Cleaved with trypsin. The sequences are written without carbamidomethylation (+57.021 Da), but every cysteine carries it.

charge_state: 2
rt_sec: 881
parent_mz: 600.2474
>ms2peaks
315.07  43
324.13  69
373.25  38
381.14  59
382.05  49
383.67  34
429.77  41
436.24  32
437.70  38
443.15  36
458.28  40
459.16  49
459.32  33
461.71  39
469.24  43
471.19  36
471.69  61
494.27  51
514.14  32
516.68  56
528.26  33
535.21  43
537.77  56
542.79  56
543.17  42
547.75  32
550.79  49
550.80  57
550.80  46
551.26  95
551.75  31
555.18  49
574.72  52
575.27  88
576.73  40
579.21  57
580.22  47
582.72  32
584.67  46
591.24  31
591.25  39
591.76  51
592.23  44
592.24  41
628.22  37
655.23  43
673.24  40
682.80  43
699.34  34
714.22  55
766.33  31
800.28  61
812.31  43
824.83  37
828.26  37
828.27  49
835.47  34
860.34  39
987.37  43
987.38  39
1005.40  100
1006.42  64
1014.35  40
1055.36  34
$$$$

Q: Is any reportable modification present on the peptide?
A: Yes, the peptide is modified: phosphorylation on Y5.

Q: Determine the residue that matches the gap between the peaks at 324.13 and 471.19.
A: Here the gap is 147.06, a match for phenylalanine (F) with its residue mass of 147.07.

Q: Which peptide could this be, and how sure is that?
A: GHEFY[Phospho]NPQK (prob. 99%)

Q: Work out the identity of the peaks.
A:
* 1005.40 = y7
* 324.13 = b3
* 471.19 = b4
* 714.22 = b5
* 828.27 = b6
* 469.24 = y4-NH3
* 987.38 = y7-H2O
* 800.28 = a6
* 551.26 = precursor-H3PO4++
* 591.24 = precursor-H2O++

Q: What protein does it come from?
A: mRNA export factor RAE1 (RAE1, P78406), residues 341 to 349.